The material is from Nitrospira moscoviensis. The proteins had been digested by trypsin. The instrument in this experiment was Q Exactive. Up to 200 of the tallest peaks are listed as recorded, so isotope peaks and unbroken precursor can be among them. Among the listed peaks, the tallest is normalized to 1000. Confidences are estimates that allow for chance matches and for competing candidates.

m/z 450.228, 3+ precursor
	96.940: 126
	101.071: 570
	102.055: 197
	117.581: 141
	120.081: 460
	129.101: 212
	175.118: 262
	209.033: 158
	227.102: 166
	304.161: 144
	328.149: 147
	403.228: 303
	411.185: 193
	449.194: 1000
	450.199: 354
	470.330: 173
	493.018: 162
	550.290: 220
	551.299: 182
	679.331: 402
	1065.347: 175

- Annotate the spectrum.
  175.118  y1 +R
304.161  y2 +E
403.228  y3 +V
550.290  y4 +F
679.331  y5 +E
227.102  b2 +PE
328.149  b3 +T
411.185  b4-H2O
101.071  imm(Q)
102.055  imm(E)
120.081  imm(F)

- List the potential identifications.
  PETTLQEFVER (confidence 99%)

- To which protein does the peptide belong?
  DNA-directed RNA polymerase subunit beta (rpoB, A0A0K2GAJ6), residues 2 to 12.

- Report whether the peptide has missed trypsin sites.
  Count: 0.

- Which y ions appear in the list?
  y1, y2, y3, y4 and y5.